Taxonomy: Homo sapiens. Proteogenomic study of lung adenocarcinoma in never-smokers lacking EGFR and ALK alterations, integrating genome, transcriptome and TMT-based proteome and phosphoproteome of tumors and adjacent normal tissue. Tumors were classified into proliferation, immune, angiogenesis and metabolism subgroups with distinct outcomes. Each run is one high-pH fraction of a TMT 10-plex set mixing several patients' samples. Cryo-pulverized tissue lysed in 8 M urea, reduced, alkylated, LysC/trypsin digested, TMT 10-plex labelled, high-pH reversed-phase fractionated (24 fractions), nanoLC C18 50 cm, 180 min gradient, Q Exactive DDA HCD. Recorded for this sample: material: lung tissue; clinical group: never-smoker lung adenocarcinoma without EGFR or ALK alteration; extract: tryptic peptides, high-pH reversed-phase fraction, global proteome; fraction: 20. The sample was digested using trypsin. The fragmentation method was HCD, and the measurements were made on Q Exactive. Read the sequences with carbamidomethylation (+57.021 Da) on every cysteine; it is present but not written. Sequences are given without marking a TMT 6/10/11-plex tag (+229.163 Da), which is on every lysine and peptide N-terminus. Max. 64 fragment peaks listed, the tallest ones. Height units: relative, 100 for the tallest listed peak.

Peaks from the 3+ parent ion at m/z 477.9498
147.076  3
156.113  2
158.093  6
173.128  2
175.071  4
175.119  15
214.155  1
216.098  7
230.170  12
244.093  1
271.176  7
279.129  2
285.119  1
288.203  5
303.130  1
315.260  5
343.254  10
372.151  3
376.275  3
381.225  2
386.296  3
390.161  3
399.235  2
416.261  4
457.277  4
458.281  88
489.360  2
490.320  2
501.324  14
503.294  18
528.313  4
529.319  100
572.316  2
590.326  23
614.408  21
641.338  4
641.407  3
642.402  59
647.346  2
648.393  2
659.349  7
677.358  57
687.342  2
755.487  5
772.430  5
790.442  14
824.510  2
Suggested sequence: IDALLSSSQIR
Certainty: high
Other candidates: none
Modified residues: only the fixed ones; Calculated mass: 1430.8296 Da; Error: -1.4 ppm; Protein: Spermatogenesis-defective protein 39 homolog (VIPAS39, Q9H9C1); Protein positions: 480-490; Precursor neutral mass: 1430.828 Da; Order not fixed by the main ion series: none
Fragment assignments:
147.076,internal SS-28
158.093,y(1)-17
175.071,internal SS
175.119,y(1)
216.098,internal SQ
230.170,whole tag
271.176,y(2)-17
285.119,internal SSQ-18
288.203,y(2)
303.130,internal SSQ
315.260,a(1)
343.254,b(1)
390.161,internal SSSQ
399.235,y(3)-17
416.261,y(3)
458.281,b(2)
501.324,a(3)
503.294,y(4)
529.319,b(3)
572.316,y(5)-18
590.326,y(5)
614.408,a(4)
642.402,b(4)
659.349,y(6)-18
677.358,y(6)
755.487,b(5)
772.430,y(7)-18
790.442,y(7)
824.510,b(6)-18